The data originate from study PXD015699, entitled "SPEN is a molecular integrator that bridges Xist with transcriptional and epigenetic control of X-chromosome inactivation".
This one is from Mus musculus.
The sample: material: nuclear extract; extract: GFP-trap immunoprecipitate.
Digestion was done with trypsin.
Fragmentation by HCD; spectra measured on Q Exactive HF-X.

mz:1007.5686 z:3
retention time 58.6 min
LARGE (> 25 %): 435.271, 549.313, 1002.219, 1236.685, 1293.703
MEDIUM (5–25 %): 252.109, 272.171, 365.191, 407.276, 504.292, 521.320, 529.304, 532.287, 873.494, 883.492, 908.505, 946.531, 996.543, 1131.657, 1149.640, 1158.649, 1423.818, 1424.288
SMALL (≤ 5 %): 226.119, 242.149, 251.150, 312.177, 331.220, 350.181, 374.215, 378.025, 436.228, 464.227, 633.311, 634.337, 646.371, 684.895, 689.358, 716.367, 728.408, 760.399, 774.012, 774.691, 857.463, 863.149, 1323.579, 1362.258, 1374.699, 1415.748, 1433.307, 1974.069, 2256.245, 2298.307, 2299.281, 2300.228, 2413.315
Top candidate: LAIHNPNLPATLPVNSPTLPPVRYNRR
Confidence: 0.90
Runners-up: nothing close
Mods: none
Calculated monoisotopic mass: 3019.6832 Da
Precursor error: +0.3 ppm
Species: Mus musculus
Neutral mass: 3019.684 Da
Residues whose order the peaks leave open: L1-I3, P9-L12, P13-N15, P17-L19, P20-N25
Explained peaks:
- 331.220: y2+
- 529.304: y8++
- 684.895: y11++
- 728.408: y12++
- 883.492: y15++
- 1236.685: y22++
- 1293.703: y23++
- 1362.258: y24++
- 435.271: b4+
- 549.313: b5+
- 646.371: b6+
- 760.399: b7+
- 873.494: b8+
- 1423.818: b26++
- 532.287: b5-NH3+
- 407.276: a4+
- 521.320: a5+
- 251.150: int(IH)
- 252.109: int(HN)
- 365.191: int(IHN)
- 436.228: int(AIHN)